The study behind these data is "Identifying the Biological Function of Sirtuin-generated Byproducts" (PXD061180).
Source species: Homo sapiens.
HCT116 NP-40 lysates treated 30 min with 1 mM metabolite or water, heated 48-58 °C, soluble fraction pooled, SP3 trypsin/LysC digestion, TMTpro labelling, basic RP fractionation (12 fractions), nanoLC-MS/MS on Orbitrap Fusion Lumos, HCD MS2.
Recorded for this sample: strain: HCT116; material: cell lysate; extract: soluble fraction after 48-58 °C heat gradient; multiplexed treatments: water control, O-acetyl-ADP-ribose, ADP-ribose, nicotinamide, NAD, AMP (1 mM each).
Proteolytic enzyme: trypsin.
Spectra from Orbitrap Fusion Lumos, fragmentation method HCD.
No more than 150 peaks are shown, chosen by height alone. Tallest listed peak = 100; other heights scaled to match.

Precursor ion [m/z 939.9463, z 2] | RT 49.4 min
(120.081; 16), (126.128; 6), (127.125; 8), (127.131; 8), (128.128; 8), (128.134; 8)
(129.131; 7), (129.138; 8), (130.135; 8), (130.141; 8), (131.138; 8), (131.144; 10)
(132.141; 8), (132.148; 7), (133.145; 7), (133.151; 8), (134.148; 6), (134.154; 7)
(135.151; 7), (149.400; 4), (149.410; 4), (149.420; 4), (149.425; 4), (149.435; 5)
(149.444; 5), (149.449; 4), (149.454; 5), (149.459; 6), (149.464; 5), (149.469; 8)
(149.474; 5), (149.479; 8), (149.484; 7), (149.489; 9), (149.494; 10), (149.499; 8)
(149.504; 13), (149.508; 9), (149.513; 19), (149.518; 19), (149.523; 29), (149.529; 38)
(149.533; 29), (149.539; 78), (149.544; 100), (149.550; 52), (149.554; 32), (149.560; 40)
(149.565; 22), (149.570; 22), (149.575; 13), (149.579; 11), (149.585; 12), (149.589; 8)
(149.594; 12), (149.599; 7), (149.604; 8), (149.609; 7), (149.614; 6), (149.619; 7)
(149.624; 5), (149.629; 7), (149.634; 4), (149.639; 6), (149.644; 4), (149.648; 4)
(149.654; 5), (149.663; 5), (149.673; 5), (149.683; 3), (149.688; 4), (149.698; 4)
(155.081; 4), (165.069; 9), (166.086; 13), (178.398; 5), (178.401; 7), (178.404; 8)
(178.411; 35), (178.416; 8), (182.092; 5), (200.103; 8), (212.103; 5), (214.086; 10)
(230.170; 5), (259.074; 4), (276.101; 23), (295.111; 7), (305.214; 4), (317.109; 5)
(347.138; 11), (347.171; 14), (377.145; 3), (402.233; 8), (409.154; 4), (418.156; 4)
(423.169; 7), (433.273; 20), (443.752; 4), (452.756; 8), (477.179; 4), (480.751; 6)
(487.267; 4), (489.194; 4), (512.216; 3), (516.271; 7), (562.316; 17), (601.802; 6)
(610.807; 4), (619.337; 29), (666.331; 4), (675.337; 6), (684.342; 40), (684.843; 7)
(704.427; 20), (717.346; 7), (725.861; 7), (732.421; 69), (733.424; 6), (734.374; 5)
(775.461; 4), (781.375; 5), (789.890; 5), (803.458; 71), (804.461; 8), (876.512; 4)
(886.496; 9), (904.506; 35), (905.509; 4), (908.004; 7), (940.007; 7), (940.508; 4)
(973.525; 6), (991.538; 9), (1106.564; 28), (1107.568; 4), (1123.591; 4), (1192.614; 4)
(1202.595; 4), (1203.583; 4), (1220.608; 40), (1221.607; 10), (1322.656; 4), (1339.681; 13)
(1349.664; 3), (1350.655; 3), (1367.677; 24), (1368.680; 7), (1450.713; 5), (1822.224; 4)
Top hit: (+304.21)-QEGIATSDNFM(+15.99)QAF
Confidence: 0.99
Modifications: a TMTpro tag on the N-terminus and oxidation on M11; Elemental formula: C75[13C]7H124N18[15N]2O28S; Theoretical neutral mass: 1877.8790 Da; Observed mass: 1877.878 Da; Specificity: one end was not made by the enzyme; Residues whose order the peaks leave open: M11-A13
Peak annotations: 120.081 Imm-F | 126.128 reporter ion | 127.125 reporter ion | 127.131 reporter ion | 128.128 reporter ion | 128.134 reporter ion | 129.131 reporter ion | 129.138 reporter ion | 130.135 reporter ion | 130.141 reporter ion | 131.138 reporter ion | 131.144 reporter ion | 132.141 reporter ion | 132.148 reporter ion | 133.145 reporter ion | 133.151 reporter ion | 134.148 reporter ion | 134.154 reporter ion | 135.151 reporter ion | 166.086 y1 | 305.214 cleaved tag | 317.109 internal-SDN | 347.138 internal-M(+15.99)QA | 347.171 y3-H2O | 377.145 internal-DNF | 409.154 internal-NFM(+15.99) | 418.156 internal-TSDN | 423.169 internal-FM(+15.99)Q | 433.273 b1 | 512.216 y4 | 562.316 b2 | 619.337 b3 | 704.427 a4 | 732.421 b4 | 733.424 b4 isotope | 775.461 a5 | 803.458 b5 | 804.461 b5 isotope | 876.512 a6 | 886.496 b6-H2O | 904.506 b6 | 905.509 b6 isotope | 973.525 b7-H2O | 991.538 b7 | 1106.564 b8 | 1107.568 b8 isotope | 1192.614 a9 | 1202.595 b9-H2O | 1203.583 b9-NH3 | 1220.608 b9 | 1221.607 b9 isotope | 1339.681 a10 | 1349.664 b10-H2O | 1367.677 b10 | 1368.680 b10 isotope | 1450.713 b11-CH4SO